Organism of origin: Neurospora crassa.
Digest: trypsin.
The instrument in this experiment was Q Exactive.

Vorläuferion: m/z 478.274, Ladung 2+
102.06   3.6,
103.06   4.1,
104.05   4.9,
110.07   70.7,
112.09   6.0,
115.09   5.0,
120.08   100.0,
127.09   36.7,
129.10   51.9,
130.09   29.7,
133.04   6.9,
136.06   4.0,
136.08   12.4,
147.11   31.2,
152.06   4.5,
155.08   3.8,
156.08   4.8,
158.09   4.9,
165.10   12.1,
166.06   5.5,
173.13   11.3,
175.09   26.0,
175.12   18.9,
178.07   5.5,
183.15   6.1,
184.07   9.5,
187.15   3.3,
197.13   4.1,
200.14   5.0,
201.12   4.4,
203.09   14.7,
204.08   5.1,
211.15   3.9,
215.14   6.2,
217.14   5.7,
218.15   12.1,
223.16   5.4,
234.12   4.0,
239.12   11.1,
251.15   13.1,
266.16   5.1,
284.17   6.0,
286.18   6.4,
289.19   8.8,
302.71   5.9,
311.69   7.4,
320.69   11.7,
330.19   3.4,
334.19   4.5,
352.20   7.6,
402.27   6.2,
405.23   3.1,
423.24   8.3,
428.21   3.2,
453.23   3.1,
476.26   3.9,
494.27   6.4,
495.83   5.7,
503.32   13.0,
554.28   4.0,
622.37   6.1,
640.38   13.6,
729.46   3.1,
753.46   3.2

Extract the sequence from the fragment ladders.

The neutral mass of the precursor (m/z 478.274, 2+) is 954.533 Da.

From a start of water plus a proton (19.018), the y ions read from the C-terminal end:
y1 147.11: +128.09 = K
y2 218.15: +71.04 = A
y3 289.19: +71.04 = A
y4 402.27: +113.08 = L/I
y5 503.32: +101.05 = T
y6 640.38: +137.06 = H
y7 753.46: +113.08 = L/I
The gap from the last y ion to the whole peptide (MH+) is 202.08, which corresponds to perhaps A + M, or C + V, or T + T (order unknown)

From the N-terminus, the b series, with one proton (1.007) as its origin:
b2 203.09: +202.08 = perhaps A + M, or C + V, or T + T (order unknown)
b4 453.23: +250.14 = perhaps H + L/I (order unknown)
b5 554.28: +101.05 = T

That gives {202.08}LHTLAAK; these steps do not settle the rest. L stands for leucine or isoleucine, which have the same mass.

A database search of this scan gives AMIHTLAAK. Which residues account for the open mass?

202.08 = AM (calculated 202.078)
The whole peptide comes to 954.532 Da, against 954.533 measured.

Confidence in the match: almost certain, 99%
Identified fragments:
imm H	110.07
y1-H2O	129.10
y1	147.11
y1-NH3	130.09
a2	175.09
b2	203.09
y6	640.38
y5	503.32
y2	218.15
y6²⁺	320.69
y3	289.19
HTLA internal	423.24
IHT internal	352.20
y6-H2O²⁺	311.69
TLA internal	286.18
y4	402.27
y6-H2O	622.37
y2-H2O	200.14
imm M	104.05
b6²⁺	334.19
y2-NH3	201.12
b5	554.28
y7	753.46
b8²⁺	405.23
b4	453.23